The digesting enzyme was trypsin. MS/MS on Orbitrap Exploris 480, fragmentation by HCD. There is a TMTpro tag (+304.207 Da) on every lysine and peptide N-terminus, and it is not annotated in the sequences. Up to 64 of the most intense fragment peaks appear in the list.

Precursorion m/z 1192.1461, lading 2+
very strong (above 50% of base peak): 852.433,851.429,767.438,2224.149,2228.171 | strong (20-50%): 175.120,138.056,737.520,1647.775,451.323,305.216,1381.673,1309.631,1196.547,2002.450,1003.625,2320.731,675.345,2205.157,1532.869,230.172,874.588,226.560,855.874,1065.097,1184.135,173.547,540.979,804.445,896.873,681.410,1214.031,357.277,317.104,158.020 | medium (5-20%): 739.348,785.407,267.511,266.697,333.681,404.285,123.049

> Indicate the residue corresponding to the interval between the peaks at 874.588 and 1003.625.
The difference is 129.037, which corresponds to glutamate (E), residue mass 129.043.

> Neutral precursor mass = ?
Applying (m/z − 1.00728) × 2 yields 2382.278 Da.

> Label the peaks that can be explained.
{"175.120": "y1 +R", "851.429": "y7", "1196.547": "y10 +ETD", "1309.631": "y11 +I", "737.520": "b1 +K", "874.588": "b2 +H", "1003.625": "b3 +E", "1532.869": "b8", "305.216": "intact tag"}

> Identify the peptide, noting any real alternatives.
KHEAIETDIAAYEER
ID confidence: 99%

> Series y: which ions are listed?
y1, y7, y10 and y11.

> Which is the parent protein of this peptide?
Spectrin beta chain, non-erythrocytic 1 (Sptbn1, Q62261), residues 463 to 477.

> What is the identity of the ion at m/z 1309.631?
That's y11 at m/z 1309.631, in other words the last 11 residues (IETDIAAYEER), charge 1+.